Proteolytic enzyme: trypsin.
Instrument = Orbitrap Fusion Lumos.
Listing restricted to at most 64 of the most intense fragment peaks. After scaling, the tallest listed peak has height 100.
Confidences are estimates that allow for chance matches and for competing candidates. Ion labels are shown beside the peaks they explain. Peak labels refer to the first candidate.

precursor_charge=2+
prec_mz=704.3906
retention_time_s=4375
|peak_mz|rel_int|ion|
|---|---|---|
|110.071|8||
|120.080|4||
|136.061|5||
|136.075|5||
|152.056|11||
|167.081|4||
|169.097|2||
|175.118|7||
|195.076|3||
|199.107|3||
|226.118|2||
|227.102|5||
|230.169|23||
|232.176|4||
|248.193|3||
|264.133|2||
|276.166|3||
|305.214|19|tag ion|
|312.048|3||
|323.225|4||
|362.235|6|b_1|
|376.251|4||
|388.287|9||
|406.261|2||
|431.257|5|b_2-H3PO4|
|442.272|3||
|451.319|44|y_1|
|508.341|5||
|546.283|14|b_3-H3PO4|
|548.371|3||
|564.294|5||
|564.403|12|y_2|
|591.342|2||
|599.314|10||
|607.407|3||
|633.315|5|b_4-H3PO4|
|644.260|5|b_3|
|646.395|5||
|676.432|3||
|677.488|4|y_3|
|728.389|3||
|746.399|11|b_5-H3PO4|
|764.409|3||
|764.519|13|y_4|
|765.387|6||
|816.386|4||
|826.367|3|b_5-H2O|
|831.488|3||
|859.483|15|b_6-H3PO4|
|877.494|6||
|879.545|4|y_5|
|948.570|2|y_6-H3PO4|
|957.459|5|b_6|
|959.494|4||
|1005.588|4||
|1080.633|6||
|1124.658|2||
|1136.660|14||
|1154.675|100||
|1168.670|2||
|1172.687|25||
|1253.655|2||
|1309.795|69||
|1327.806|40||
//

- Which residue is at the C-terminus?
  Lysine (K)

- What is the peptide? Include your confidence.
    [+304.2071]-GS[+79.9663]DSLIK[+304.2071] (confidence 90%)
  [+304.2071]-GS[+79.9663]DSIIK[+304.2071] (confidence 10%)
Mass alone cannot separate the I and L versions.